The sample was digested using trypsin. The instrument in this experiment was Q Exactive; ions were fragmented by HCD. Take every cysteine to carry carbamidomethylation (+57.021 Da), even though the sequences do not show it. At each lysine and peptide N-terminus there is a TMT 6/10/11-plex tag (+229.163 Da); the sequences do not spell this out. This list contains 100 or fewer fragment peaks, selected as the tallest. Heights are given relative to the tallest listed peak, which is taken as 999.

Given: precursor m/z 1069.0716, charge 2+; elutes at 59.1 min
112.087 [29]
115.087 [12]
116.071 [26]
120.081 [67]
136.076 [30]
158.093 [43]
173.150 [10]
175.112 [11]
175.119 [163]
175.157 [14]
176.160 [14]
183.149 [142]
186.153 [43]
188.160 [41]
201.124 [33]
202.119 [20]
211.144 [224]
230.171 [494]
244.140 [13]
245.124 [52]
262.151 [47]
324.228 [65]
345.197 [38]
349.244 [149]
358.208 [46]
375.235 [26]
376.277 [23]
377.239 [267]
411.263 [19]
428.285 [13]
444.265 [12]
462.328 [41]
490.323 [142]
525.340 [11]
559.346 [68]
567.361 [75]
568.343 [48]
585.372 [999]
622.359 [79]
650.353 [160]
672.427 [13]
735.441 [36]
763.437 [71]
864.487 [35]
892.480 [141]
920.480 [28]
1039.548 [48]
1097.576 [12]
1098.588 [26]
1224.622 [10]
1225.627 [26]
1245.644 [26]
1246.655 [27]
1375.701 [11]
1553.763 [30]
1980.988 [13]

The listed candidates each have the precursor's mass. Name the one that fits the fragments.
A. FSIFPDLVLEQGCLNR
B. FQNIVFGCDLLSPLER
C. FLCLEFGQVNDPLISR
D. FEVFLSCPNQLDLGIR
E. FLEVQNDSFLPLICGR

Candidate C.

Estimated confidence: 99%
Ion assignments:
175.12 y1
262.15 y2
375.24 y3
585.37 y5
1098.59 y10
377.24 b1
490.32 b2
650.35 b3
763.44 b4
892.48 b5
1039.55 b6
1224.62 b8
158.09 y1-17
244.14 y2-18
245.12 y2-17
358.21 y3-17
567.36 y5-18
568.34 y5-17
349.24 a1
462.33 a2
622.36 a3
735.44 a4
864.49 a5
183.15 int. PL-28
201.12 int. IS
211.14 int. PL
324.23 int. PLI
411.26 int. PLIS
112.09 Imm-R-17
120.08 Imm-F
230.17 intact tag